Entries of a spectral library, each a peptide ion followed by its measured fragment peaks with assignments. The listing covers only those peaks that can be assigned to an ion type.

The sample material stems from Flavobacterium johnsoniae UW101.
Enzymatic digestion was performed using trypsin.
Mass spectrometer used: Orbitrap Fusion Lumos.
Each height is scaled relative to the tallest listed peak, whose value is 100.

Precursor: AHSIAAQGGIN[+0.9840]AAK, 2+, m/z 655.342
129.101	12	y1-H2O
130.085	6	y1-NH3
147.112	12	y1
181.107	19	a2
200.138	10	y2-H2O
209.102	100	b2
218.149	13	y2
225.097	8	int(HS)
228.133	4	int(GGI)
278.123	22	b3-H2O
289.185	20	y3
296.134	33	b3
381.221	3	a4
391.207	13	b4-H2O
404.212	26	y4
409.217	5	b4
462.242	3	b5-H2O
480.254	12	b5
517.295	3	y5
533.281	3	b6-H2O
551.290	6	b6
574.315	4	y6
610.820	4	y13-H2O²⁺
619.824	6	y13²⁺
631.338	17	y7
646.338	7	parent-H2O²⁺
679.348	4	b7
742.369	8	y8-NH3
759.395	5	y8
793.389	5	b9
830.432	19	y9
884.445	3	y10-NH3
901.469	29	y10
906.473	4	b10
1014.552	19	y11
1021.501	3	b11
1083.573	9	y12-H2O
1101.583	48	y12
Estimated probability: 99%